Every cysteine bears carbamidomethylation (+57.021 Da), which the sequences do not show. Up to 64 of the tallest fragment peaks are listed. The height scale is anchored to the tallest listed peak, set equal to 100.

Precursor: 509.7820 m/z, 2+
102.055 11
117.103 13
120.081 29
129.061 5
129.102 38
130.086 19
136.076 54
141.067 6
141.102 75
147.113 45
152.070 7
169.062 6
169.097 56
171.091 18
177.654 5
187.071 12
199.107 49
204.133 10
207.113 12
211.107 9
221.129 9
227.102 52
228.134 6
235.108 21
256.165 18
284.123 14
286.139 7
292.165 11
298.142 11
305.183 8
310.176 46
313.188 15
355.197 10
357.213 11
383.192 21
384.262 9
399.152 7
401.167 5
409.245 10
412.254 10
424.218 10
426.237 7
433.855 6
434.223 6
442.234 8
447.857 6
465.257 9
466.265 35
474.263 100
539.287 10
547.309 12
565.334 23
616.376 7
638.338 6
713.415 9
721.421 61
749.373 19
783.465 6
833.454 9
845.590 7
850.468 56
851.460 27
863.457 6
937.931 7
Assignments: 474.263 [y9 2+], 141.102 [a2], 721.421 [y7], 169.097 [b2], 850.468 [y8], 136.076 [immonium Y], 227.102 [internal PE], 199.107 [internal PE-CO], 310.176 [y2], 147.113 [y1], 129.102 [y1-H2O], 466.265 [y4], 565.334 [y5], 383.192 [internal PEGV], 130.086 [y1-NH3], 256.165 [internal GVV], 313.188 [internal GVVG], 284.123 [internal PEG], 187.071 [internal EG], 102.055 [immonium E], 292.165 [y2-H2O], 298.142 [b3], 409.245 [y3], 465.257 [y9-H2O 2+], 286.139 [internal EGV], 169.062 [internal EG-H2O]
Assignment: APEGVVGVYK
Confidence: 99%
Not ruled out: nothing close
Chemical formula: C47H75N11O14
Calculated monoisotopic mass: 1017.5495 Da
Precursor mass error: -0.0 ppm
Share of listed intensity explained: 69%
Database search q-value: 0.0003
Source protein: Complement C3 (LOC106569365, A0A1S3LZ12)
Position in protein: 1363-1372
Protein's organism: Salmo salar
Measured neutral mass: 1017.549 Da

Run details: Source organism: Salmo salar. Recorded for this sample: material: blood serum. Proteolytic enzyme: trypsin. Acquisition: HCD on Q Exactive.